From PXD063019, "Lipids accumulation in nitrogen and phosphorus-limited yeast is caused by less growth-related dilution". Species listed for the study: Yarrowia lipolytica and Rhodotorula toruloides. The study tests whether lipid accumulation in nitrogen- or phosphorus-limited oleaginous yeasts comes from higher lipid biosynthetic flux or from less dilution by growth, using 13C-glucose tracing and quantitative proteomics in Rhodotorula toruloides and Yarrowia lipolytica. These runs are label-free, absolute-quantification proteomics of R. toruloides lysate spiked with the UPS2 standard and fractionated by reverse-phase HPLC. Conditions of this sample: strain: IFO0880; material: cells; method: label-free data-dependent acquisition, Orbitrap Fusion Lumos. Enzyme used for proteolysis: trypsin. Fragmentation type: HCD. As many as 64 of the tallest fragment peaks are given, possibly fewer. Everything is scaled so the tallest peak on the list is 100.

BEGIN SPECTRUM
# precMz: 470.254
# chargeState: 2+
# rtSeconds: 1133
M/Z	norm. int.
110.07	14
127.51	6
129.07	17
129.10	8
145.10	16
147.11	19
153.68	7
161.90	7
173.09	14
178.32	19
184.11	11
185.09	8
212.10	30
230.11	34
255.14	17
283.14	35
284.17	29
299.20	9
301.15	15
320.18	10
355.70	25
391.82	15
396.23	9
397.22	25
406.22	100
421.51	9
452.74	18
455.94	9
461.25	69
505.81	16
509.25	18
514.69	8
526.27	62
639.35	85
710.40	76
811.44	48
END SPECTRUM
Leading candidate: GATAINQHK
Assignment confidence: 99%
Modifications: none | Molecular formula: C39H66N14O13 | Backbone bonds with an ion: 6 of 8 | Residues the ladder does not order: G1-A2, N6-Q7
Peaks accounted for: y1 (147.11), y2 (284.17), y4 (526.27), y5 (639.35), y5(2+) (320.18), y6 (710.40), y6(2+) (355.70), y7 (811.44), y7(2+) (406.22), b2 (129.07), b3 (230.11), b4 (301.15), y1-H2O (129.10), y4-NH3 (509.25), y7-H2O(2+) (397.22), b3-H2O (212.10), b4-H2O (283.14), p-H2O(2+) (461.25), int(AT-CO) (145.10), int(AT) (173.09), H immonium (110.07)